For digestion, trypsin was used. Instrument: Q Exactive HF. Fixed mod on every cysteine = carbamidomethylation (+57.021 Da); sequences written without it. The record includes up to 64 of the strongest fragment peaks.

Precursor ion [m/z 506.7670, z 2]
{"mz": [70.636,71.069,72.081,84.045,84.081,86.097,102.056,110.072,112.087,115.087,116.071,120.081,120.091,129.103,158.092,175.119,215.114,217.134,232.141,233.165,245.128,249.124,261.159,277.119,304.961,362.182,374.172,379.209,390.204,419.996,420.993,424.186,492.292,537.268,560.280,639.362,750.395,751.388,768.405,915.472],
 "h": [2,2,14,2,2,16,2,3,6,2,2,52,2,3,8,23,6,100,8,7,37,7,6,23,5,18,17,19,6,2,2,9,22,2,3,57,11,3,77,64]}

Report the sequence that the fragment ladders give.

The precursor ion (m/z 506.7670, charge 2+) has a neutral mass of 1011.519 Da.

The y ions, taken from the C-terminus, build up from water plus a proton (19.018):
y1 175.119: +156.101 = R
y2 232.141: +57.022 = G
y3 379.209: +147.068 = F
y4 492.292: +113.083 = L/I
y5 639.362: +147.070 = F
y6 768.405: +129.043 = E
y7 915.472: +147.067 = F
MH+ exceeds the last y ion by 97.05, corresponding to P

Reading the b ions from the N-terminus, with a proton (1.007) as the start:
b2 245.128: +244.121 = a gap (could be F + P, or L/I + M, in either order)
b3 374.172: +129.044 = E

Match: PFEFLFGR, calculated mass 1011.518 Da. Caveat: nothing in these steps tells L from I.

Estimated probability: 99%
Peak annotations:
84.045 → E-H2O immonium
86.097 → L/I immonium
102.056 → E immonium
112.087 → R-NH3 immonium
120.081 → F immonium
158.092 → y1-NH3
175.119 → y1
215.114 → y2-NH3
217.134 → a2
232.141 → y2
233.165 → int. FL-CO
245.128 → b2
249.124 → int. FE-CO
261.159 → int. FL
277.119 → int. FE
362.182 → y3-NH3
374.172 → b3
379.209 → y3
390.204 → int. EFL
424.186 → int. FEF
492.292 → y4
537.268 → int. FEFL
639.362 → y5
750.395 → y6-H2O
768.405 → y6
915.472 → y7